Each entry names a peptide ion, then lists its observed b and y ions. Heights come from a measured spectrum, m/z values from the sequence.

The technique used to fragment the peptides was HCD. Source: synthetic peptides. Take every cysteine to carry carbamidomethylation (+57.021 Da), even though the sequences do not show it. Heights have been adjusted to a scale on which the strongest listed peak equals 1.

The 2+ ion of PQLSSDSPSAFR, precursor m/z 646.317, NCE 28
    175.1190	0.04 y1
    226.1186	1.00 b2
    322.1874	0.03 y2
    339.2027	0.33 b3
    393.2245	0.02 y3
    426.2347	0.08 b4
    480.2565	0.01 y4
    513.2667	0.02 b5
    577.3093	0.16 y5
    597.7911	0.05 y11++
    628.2937	0.11 b6
    664.3413	0.33 y6
    715.3257	0.02 b7
    779.3682	0.13 y7
    866.4003	0.23 y8
    953.4323	0.74 y9
    1066.5164	0.89 y10
    1194.5750	0.08 y11

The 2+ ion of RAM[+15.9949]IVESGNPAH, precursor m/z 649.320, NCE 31
    156.0768	1.00 y1
    227.1139	0.03 y2
    324.1666	0.35 y3
    402.2076	0.02 b7++
    438.2096	0.02 y4
    487.7398	0.05 b9++
    495.2310	0.01 y5
    536.2662	0.05 b10++
    571.7848	0.02 b11++
    582.2631	0.04 y6
    587.3334	0.06 b5
    711.3057	0.01 y7
    716.3760	0.08 b6
    803.4080	0.03 b7
    860.4294	0.06 b8
    974.4724	0.50 b9
    1142.5623	0.46 b11

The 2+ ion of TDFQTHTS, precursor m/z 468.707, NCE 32
    106.0499	0.02 y1
    207.0975	0.10 y2
    217.0819	1.00 b2
    344.1565	0.56 y3
    360.6692	0.04 y6++
    364.1503	0.03 b3
    445.2041	0.51 y4
    492.2089	0.03 b4
    573.2627	0.28 y5
    720.3311	0.68 y6
    730.3155	0.13 b6
    835.3581	0.25 y7

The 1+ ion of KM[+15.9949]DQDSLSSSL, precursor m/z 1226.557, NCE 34
    219.1339	0.06 y2
    276.1376	0.31 b2
    391.1646	0.24 b3
    506.2820	0.10 y5
    519.2231	0.23 b4
    634.2501	1.00 b5
    721.2821	0.35 b6
    834.3662	0.77 b7
    836.3996	0.16 y8
    921.3982	0.35 b8
    1008.4302	0.31 b9
    1095.4623	0.15 b10

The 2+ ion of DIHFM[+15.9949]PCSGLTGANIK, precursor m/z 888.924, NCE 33
    147.1128	0.19 y1
    229.1183	0.02 b2
    260.1969	0.14 y2
    366.1772	1.00 b3
    374.2398	0.11 y3
    445.2769	0.04 y4
    502.2984	0.13 y5
    513.2456	0.43 b4
    559.2872	0.15 y11++
    587.7546	0.04 b10++
    603.3461	0.13 y6
    638.2784	0.04 b11++
    660.2810	0.41 b5
    666.7892	0.05 b12++
    702.3077	0.04 b13++
    773.4516	0.07 y8
    774.8685	0.27 y14++
    831.4105	0.08 y15++
    860.4836	0.08 y9
    917.3644	0.04 b7
    1004.3964	0.03 b8
    1020.5143	0.07 y10
    1061.4180	0.07 b9
    1117.5670	0.76 y11
    1174.5020	0.08 b10
    1264.6024	0.15 y12
    1275.5497	0.03 b11
    1332.5712	0.02 b12
    1403.6083	0.05 b13
    1411.6708	0.17 y13
    1517.6511	0.06 b14

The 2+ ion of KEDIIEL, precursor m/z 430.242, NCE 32
    132.1019	1.00 y1
    258.1448	0.19 b2
    261.1445	0.06 y2
    373.1718	0.25 b3
    374.2286	0.02 y3
    486.2558	0.76 b4
    599.3399	0.33 b5
    728.3825	0.15 b6

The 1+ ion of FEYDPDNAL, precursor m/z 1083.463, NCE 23
    277.1183	0.05 b2
    529.2617	1.00 y5
    555.2086	0.08 b4
    644.2886	0.20 y6
    767.2883	0.09 b6
    807.3519	0.18 y7
    881.3312	0.22 b7
    952.3683	0.70 b8

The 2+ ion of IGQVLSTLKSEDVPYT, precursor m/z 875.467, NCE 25
    283.1288	0.06 y2
    299.1714	0.10 b3
    380.1816	1.00 y3
    398.2398	0.09 b4
    479.2500	0.03 y4
    511.3239	0.06 b5
    598.3559	0.01 b6
    636.3457	0.04 b12++
    685.8799	0.03 b13++
    699.4036	0.03 b7
    734.4063	0.04 b14++
    812.4876	0.04 b8
    815.9380	0.02 b15++
    938.4465	0.03 y8
    1051.5306	0.01 y9
    1152.5782	0.02 y10
    1156.6572	0.01 b11
    1239.6104	0.05 y11
    1271.6842	0.04 b12
    1352.6943	0.06 y12
    1370.7526	0.38 b13
    1451.7628	0.01 y13

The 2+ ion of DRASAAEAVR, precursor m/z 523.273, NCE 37
    175.1190	0.48 y1
    272.1353	0.09 b2
    274.1874	0.02 y2
    343.1725	0.01 b3
    345.2245	0.18 y3
    351.1643	0.02 b7++
    386.6828	0.01 b8++
    465.7594	1.00 y9++
    474.2671	0.04 y4
    501.2416	0.05 b5
    545.3042	0.11 y5
    572.2787	0.08 b6
    616.3413	0.12 y6
    701.3213	0.30 b7
    703.3734	0.29 y7
    772.3584	0.31 b8
    774.4105	0.38 y8
    871.4268	0.11 b9

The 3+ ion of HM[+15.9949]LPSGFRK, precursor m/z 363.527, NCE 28
    143.0544	0.03 b2++
    147.1128	0.30 y1
    254.1555	0.15 y4++
    285.1016	0.54 b2
    303.2139	0.03 y2
    346.1979	0.33 y6++
    398.1856	1.00 b3
    450.2823	0.15 y3
    507.3038	0.80 y4
    594.3358	0.92 y5
    691.3886	0.31 y6

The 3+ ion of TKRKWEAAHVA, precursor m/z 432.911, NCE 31
    189.1234	0.11 y2
    326.1823	0.02 y3
    350.7163	0.03 b5++
    397.2194	0.02 y4
    415.2376	0.02 b6++
    450.7561	0.03 b7++
    468.2565	0.03 y5
    486.2747	0.22 b8++
    514.3460	0.03 b4
    534.2909	0.02 y9++
    554.8041	1.00 b9++
    597.2991	0.02 y6
    598.3384	0.02 y10++
    829.4679	0.02 b6
    900.5050	0.02 b7
    971.5421	0.08 b8

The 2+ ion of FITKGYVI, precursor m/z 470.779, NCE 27
    132.1019	0.68 y1
    231.1703	0.10 y2
    261.1598	0.21 b2
    362.2074	0.04 b3
    547.3239	0.04 b5
    579.3501	0.06 y5
    680.3978	1.00 y6
    710.3872	0.38 b6
    793.4818	0.15 y7
    809.4556	0.39 b7